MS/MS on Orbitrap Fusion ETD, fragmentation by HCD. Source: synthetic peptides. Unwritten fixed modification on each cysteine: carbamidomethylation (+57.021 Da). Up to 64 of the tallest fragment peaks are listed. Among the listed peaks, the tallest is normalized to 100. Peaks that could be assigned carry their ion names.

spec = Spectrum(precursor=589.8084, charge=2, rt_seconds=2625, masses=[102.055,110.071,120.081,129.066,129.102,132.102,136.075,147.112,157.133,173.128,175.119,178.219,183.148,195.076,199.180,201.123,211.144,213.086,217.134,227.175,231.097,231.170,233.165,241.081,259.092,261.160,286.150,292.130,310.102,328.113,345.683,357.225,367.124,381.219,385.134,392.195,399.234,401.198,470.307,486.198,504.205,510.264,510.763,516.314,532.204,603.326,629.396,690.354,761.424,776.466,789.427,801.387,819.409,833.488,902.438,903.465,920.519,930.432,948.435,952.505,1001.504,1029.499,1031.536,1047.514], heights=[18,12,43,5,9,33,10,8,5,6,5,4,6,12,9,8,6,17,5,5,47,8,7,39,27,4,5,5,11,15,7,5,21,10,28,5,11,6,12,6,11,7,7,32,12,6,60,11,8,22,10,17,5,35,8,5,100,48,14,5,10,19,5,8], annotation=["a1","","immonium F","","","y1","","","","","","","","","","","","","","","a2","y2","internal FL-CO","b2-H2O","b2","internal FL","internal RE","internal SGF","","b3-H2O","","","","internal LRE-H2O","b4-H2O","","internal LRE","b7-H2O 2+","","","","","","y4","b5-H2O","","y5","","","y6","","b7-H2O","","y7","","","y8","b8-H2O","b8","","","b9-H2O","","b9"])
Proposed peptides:
- EESGFLREVL (prob. 0.99)
PTMs: none
Elemental formula: C52H83N13O18
Explained intensity: 69%
Backbone bonds with an ion: 7 of 9
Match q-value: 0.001